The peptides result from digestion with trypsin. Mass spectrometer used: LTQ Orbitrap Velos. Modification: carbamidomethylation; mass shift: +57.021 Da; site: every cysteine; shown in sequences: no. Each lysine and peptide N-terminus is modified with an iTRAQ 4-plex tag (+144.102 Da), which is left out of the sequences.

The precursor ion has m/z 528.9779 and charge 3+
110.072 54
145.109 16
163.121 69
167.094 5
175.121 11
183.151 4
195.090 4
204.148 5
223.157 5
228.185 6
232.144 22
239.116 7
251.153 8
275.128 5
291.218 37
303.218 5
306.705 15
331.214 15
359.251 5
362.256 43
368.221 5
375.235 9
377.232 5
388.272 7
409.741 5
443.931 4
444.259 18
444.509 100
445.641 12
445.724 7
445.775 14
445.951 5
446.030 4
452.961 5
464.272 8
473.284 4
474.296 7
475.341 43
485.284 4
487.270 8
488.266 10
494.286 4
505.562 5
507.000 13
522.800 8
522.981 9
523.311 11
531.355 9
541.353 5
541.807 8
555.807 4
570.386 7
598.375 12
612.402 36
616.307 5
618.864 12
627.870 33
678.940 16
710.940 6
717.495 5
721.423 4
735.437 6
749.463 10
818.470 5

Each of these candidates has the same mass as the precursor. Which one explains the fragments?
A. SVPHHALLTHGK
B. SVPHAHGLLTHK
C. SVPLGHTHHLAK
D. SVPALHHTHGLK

Choice C, SVPLGHTHHLAK.

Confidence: high
Ions assigned:
110.07: H immonium
362.26: y2
475.34: y3
291.22: y1
612.40: y4
627.87: y10++
232.14: b1
145.11: whole tag
306.71: y4++
331.21: b2
618.86: y10-H2O++
598.38: b5
523.31: precursor-NH3+++
749.46: y5
522.98: precursor-H2O+++
375.24: y5++
251.15: int(HL)
522.80: y8++
239.12: int(HT)
735.44: b6
541.35: b4
409.74: b7-H2O++
303.22: a2
223.16: int(HL-CO)
204.15: a1
818.47: b7-H2O
275.13: int(HH)
167.09: int(GH-CO)
368.22: b6++
555.81: b9++
195.09: int(GH)
494.29: y7++
485.28: y7-H2O++